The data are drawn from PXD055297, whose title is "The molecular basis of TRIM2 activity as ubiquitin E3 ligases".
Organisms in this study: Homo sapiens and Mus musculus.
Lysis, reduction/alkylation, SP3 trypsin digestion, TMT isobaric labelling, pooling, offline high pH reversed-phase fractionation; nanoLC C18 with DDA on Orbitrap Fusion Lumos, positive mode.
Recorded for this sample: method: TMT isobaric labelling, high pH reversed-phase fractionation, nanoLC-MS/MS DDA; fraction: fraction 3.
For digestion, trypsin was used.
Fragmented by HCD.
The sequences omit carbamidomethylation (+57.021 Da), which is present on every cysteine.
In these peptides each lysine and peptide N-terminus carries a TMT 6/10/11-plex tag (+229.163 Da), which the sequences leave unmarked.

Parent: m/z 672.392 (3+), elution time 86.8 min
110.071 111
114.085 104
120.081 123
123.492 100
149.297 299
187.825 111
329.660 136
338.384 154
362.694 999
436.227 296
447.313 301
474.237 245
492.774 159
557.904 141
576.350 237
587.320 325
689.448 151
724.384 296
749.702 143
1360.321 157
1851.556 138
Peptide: EDIHFILQTLEAK, probability 99%
Chemical formula: C87[13C]8H153N19[15N]2O26 | Share of listed intensity explained: 69% | Source protein: Ribonuclease P protein subunit p38 (Rpp38, Q80UU2) | Location: 39-51 | Observed mass: 2014.154 Da | Order not fixed by the main ion series: E1-D2, L7-T9, A12-K13
Peak identities:
110.071 111 immonium H
114.085 104 n/a
120.081 123 immonium F
123.492 100 n/a
149.297 299 n/a
187.825 111 n/a
329.660 136 n/a
338.384 154 n/a
362.694 999 b4²⁺
436.227 296 b5²⁺
447.313 301 y2
474.237 245 b2
492.774 159 b6²⁺
557.904 141 n/a
576.350 237 y3
587.320 325 b3
689.448 151 y4
724.384 296 b4
749.702 143 n/a
1360.321 157 n/a
1851.556 138 n/a